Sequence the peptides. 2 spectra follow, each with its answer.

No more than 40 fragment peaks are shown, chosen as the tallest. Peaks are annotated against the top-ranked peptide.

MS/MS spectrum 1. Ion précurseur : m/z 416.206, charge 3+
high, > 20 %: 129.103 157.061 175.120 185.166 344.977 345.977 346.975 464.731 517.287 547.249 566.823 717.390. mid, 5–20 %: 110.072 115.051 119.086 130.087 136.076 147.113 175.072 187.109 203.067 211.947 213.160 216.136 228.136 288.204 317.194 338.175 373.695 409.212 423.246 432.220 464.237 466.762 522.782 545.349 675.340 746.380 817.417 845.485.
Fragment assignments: 147.113: y(1), 216.136: y(4)^2, 675.340: y(6), 338.175: y(6)^2, 746.380: y(7), 373.695: y(7)^2, 228.136: b(2), 129.103: y(1)-18, 130.087: y(1)-17
Ranked matches:
- LNASDADEGINK 90%
Elemental formula: C50H83N15O22; Order not shown by the fragments: L1-N2, A3-D5, D7-E8, G9-N11

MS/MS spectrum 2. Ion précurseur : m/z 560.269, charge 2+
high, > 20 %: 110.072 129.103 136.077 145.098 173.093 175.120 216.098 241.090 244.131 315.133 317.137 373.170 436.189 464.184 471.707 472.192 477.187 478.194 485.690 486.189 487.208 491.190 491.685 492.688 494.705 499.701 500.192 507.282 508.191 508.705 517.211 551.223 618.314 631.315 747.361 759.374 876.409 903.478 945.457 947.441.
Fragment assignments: 175.120: y(1), 618.314: y(5), 747.361: y(6), 876.409: y(7), 244.131: b(2), 373.170: b(3)
Ranked matches:
- DKEEGKEER 90%
Elemental formula: C44H74N14O20; Order not shown by the fragments: D1-K2, G5-E8

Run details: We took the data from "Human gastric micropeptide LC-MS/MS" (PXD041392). Origin (species): Homo sapiens. enzyme=trypsin. Run on Orbitrap Fusion Lumos.